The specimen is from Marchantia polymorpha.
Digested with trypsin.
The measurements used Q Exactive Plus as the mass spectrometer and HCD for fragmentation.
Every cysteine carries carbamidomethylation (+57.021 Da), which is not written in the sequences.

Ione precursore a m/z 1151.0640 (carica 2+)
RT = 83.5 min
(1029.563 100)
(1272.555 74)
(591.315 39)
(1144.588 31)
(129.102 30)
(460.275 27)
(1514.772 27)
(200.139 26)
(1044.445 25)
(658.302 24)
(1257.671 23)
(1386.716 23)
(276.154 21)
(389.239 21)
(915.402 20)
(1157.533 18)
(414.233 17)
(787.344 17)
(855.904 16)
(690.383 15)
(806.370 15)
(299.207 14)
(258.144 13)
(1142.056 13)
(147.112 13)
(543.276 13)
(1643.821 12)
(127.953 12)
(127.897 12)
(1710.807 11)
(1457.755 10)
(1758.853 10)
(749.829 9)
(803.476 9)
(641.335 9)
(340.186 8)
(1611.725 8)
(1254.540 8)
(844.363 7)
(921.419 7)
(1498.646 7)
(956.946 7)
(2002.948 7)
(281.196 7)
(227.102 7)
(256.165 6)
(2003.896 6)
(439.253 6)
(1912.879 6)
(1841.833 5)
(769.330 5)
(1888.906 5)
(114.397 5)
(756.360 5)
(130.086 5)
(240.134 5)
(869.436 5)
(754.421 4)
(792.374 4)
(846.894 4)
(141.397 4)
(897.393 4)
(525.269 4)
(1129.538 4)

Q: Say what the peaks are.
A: 147.11 y1 +K, 276.15 y2 +E, 389.24 y3 +I, 460.28 y4 +A, 591.32 y5 +M, 690.38 y6 +V, 1029.56 y9 +PEL, 1144.59 y10 +D, 1257.67 y11 +L, 1386.72 y12 +E, 1457.76 y13 +A, 1514.77 y14 +G, 1643.82 y15 +E, 1758.85 y16 +D, 200.14 b2 +AK, 299.21 b3 +V, 414.23 b4 +D, 543.28 b5 +E, 658.30 b6 +D, 787.34 b7 +E, 844.36 b8 +G, 915.40 b9 +A, 1044.45 b10 +E, 1157.53 b11 +L, 1272.56 b12 +D, 1498.65 b14 +PE, 749.83 b14²⁺, 1611.73 b15 +L, 806.37 b15²⁺, 1710.81 b16 +V, 855.90 b16²⁺, 1841.83 b17 +M, 921.42 b17²⁺, 1912.88 b18 +A, 956.95 b18²⁺, 129.10 y1-H2O, 130.09 y1-NH3, 258.14 y2-H2O, 281.20 b3-H2O, 525.27 b5-H2O, 769.33 b7-H2O, 897.39 b9-H2O, 1254.54 b12-H2O, 846.89 b16-H2O²⁺, 1129.54 a11, 1142.06 precursor-H2O²⁺, 227.10 internal PE, 340.19 internal PEL, 439.25 internal PELV, 641.34 internal PELVMA

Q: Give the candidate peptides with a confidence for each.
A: {"AKVDEDEGAELDPELVMAIEK": "99%"}

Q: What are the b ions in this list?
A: b2, b3, b4, b5, b6, b7, b8, b9, b10, b11, b12, b14, b15, b16, b17 and b18.

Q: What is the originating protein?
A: Uncharacterized protein (Mp_3g22840, A0AAF6B3R1), residues 8 to 28; it is shared, with other genes numbering 1.

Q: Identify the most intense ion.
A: m/z 1029.563 corresponds to y9, i.e. the last 9 residues (PELVMAIEK), charge 1+.